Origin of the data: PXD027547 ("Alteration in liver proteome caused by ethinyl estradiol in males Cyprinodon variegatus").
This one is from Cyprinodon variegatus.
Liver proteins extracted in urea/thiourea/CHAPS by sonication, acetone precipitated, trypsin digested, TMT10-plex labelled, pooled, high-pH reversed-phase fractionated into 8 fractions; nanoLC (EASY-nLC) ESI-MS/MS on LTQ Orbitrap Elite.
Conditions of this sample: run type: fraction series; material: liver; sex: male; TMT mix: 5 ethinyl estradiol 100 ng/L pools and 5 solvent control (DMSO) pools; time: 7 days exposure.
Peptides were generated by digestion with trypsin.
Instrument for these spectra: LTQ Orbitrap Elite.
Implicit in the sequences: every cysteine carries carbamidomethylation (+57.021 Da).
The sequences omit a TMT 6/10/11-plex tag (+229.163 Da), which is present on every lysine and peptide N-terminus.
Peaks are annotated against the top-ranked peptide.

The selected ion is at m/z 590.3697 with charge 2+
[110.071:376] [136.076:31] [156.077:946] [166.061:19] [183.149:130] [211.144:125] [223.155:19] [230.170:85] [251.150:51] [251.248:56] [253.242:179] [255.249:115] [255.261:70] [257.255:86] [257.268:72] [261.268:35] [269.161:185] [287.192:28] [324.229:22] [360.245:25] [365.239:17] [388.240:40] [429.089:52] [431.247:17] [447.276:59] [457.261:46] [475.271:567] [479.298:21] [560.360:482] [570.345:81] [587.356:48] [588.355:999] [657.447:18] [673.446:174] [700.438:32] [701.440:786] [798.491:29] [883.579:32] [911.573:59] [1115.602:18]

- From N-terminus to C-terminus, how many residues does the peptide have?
  A total of 9 residues.

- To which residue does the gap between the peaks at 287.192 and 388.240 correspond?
  The gap is 101.048, which matches threonine (T), residue mass 101.048.

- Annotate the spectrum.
  * 156.077 = y1
* 269.161 = y2
* 479.298 = y4
* 447.276 = y8²⁺
* 287.192 = b1
* 388.240 = b2
* 475.271 = b3
* 588.355 = b4
* 701.440 = b5
* 798.491 = b6
* 911.573 = b7
* 251.150 = y2-H2O
* 457.261 = b3-H2O
* 570.345 = b4-H2O
* 360.245 = a2
* 560.360 = a4
* 673.446 = a5
* 883.579 = a7
* 183.149 = internal IP-CO
* 211.144 = internal IP
* 324.229 = internal IIP
* 110.071 = immonium H
* 230.170 = tag ion

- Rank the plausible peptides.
  GTSIIPLLH
Probability correct: 99%
Competing matches: -

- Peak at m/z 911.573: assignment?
  The peak at m/z 911.573 is b7: the first 7 residues (GTSIIPL), charge 1+.

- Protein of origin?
  Cytochrome P450 2F5-like (A0A3Q2FQF3), residues 384 to 392.